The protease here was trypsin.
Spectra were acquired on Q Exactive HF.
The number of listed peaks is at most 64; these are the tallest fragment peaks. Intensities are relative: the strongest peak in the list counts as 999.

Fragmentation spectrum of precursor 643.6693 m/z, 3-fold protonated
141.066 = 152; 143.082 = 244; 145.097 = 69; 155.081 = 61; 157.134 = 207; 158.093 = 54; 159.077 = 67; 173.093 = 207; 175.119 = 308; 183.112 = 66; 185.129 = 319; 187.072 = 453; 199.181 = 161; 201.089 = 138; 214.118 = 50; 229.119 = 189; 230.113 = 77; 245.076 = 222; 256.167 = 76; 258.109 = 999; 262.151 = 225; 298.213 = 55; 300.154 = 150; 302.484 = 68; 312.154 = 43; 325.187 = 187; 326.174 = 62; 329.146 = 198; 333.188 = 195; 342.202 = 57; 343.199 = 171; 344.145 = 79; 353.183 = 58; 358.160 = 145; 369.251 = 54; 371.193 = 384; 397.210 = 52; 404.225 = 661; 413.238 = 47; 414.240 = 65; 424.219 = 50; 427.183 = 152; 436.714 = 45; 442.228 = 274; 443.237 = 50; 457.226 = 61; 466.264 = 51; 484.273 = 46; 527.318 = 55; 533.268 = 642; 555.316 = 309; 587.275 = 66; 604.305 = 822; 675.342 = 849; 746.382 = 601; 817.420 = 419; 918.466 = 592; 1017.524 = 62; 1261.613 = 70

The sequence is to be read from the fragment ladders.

From precursor m/z 643.6693 and charge 3+, the neutral mass comes to 1927.986 Da.

y ladder from the C-terminus, baseline water + proton = 19.018:
y1 175.119: +156.101 = R
y2 262.151: +87.032 = S
y3 333.188: +71.037 = A
y4 404.225: +71.037 = A
y5 533.268: +129.043 = E
y6 604.305: +71.037 = A
y7 675.342: +71.037 = A
y8 746.382: +71.040 = A
y9 817.420: +71.038 = A
y10 918.466: +101.046 = T
y11 1017.524: +99.058 = V
y13 1261.613: +244.089 = a gap consistent with D + E, or M(+15.99) + P
Gap between the last y ion and the whole peptide (MH+): 667.38 = residues left unassigned

b ions: N-terminus first, starting mass one proton (1.007):
b 187.072: +186.065 = a gap consistent with W, or A + D, or E + G
b 258.109: +71.037 = A
b 371.193: +113.084 = L/I
b 442.228: +71.035 = A
b 555.316: +113.088 = L/I

Given the precursor mass, the b ion at 555.316 and the y ion at 1261.613 break bonds that are 113.07 apart: L/I

Together the steps give [186.065 Da]ALALL[244.089 Da]VTAAAAEAASR, with each open stretch written as its mass. Any L could be I.

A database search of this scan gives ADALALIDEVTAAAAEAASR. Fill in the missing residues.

The gap of 186.065 is AD, calculated 186.064.
The gap of 244.089 is DE, calculated 244.070.
The peptide's calculated mass is 1927.985 Da.

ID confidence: 99%
Fragment assignments:
int(AA) 143.082
int(TA-CO) 145.097
int(TA-H2O) 155.081
int(AL-CO) 157.134
y1-NH3 158.093
a2 159.077
int(TA) 173.093
y1 175.119
int(AL) 185.129
b2 187.072
int(AE) 201.089
int(AAA) 214.118
int(ID) 229.119
a3 230.113
int(DE) 245.076
int(ALA) 256.167
b3 258.109
y2 262.151
int(LAL) 298.213
int(DAL) 300.154
y3 333.188
int(LID) 342.202
a4 343.199
int(DEV) 344.145
b4-H2O 353.183
int(IDE) 358.160
int(ALAL) 369.251
b4 371.193
y4 404.225
int(ALID) 413.238
b5-H2O 424.219
b5 442.228
a6 527.318
y5 533.268
b6 555.316
y6-NH3 587.275
y6 604.305
y7 675.342
y8 746.382
y9 817.420
y10 918.466
y11 1017.524
y13 1261.613